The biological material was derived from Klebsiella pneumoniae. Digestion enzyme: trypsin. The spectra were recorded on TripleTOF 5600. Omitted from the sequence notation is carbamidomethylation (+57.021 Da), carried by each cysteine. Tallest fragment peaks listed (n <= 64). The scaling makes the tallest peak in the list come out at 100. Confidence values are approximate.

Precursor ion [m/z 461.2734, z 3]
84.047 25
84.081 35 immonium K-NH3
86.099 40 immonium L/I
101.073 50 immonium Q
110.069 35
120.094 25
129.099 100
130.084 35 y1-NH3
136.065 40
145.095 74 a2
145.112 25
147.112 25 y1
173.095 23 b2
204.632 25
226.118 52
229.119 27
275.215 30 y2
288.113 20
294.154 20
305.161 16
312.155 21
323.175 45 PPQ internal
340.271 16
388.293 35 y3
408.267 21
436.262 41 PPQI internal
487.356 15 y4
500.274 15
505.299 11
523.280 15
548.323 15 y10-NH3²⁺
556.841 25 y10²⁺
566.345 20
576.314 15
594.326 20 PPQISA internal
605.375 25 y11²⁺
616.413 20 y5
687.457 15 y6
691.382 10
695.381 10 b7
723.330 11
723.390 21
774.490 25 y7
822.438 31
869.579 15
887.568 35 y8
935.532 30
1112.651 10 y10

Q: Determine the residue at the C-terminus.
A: Lysine, K.

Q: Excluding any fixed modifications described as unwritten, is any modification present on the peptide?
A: Modifications to report: none.

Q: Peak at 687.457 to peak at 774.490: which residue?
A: That is a gap of 87.033, so it matches serine (S) (residue mass 87.032).

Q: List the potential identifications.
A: TAPPQISAEVLKK
Conf.: secure

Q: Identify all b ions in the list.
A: b2 and b7.

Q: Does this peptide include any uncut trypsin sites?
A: The enzyme failed to cut after K12, giving a count of 1.